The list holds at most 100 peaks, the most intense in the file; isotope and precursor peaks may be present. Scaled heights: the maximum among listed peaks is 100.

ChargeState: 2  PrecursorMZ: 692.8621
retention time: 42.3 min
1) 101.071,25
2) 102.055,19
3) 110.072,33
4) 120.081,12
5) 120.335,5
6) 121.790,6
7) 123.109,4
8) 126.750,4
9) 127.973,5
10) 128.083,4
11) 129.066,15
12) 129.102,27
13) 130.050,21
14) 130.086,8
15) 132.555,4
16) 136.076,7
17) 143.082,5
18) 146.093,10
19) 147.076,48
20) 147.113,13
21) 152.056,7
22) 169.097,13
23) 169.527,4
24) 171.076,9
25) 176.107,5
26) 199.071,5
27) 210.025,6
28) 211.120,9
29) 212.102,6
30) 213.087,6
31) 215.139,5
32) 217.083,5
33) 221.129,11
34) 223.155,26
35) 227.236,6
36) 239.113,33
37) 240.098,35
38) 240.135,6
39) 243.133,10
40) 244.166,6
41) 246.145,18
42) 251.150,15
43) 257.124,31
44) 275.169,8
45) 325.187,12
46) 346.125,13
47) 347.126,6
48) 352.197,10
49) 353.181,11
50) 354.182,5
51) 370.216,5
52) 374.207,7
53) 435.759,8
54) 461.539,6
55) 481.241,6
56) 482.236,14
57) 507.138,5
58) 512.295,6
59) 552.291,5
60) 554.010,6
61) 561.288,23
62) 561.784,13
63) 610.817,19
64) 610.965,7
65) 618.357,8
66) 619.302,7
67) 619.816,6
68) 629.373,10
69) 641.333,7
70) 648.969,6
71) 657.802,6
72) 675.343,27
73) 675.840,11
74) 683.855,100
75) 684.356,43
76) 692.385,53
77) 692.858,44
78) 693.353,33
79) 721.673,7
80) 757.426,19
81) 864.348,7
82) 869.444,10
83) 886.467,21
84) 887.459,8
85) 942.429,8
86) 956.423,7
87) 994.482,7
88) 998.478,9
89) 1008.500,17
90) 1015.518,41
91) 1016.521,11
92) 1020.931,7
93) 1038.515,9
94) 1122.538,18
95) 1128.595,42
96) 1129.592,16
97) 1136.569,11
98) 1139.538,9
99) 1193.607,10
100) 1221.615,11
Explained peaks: prec-H2O^2 683.855, y1 147.076, prec^2 692.858, prec-H2O^2 13C 684.356, y9 1128.595, y8 1015.518, b2-NH3 240.098, b2-H2O 239.113, b2 257.124, a1 101.071, b9-H2O^2 561.288, y1-NH3 130.050, y7 886.467, imm. E 102.055, b10-H2O^2 610.817, y6 757.426, y2 246.145, b9-NH3 1122.538, y9 13C 1129.592, y1-H2O 129.066, b10-NH3 1221.615, b3-NH3 353.181, y8 13C 1016.521, y5 629.373, internal-IE 243.133, y7-NH3 869.444, b3-H2O 352.197, y8-NH3 998.478, b8-NH3 994.482, y3 374.207, b4-H2O 481.241, internal-QRVQ 512.295, b10^2 619.816, b3-NH3 13C 354.182, b3 370.216, internal-IE-CO 215.139
Interpretation: QQIEEQRVQVQ, near certain
Modified residues: none; Elemental formula: C57H97N19O21; Mass error: -0.7 ppm; Share of listed intensity explained: 54%; Source protein: Flotillin-1 (FLOT1, O75955); Protein positions: 247-257; Species: Homo sapiens; Peptide ends: one end was not made by the enzyme

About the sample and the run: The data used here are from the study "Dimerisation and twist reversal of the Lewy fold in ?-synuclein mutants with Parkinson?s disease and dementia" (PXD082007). Sample source (organism): Homo sapiens. Sample details: material: brain; extract: sarkosyl-insoluble fraction; method: label-free LC-MS/MS, Q Exactive Plus. Enzyme used for proteolysis: trypsin. Note that fragmentation was by HCD.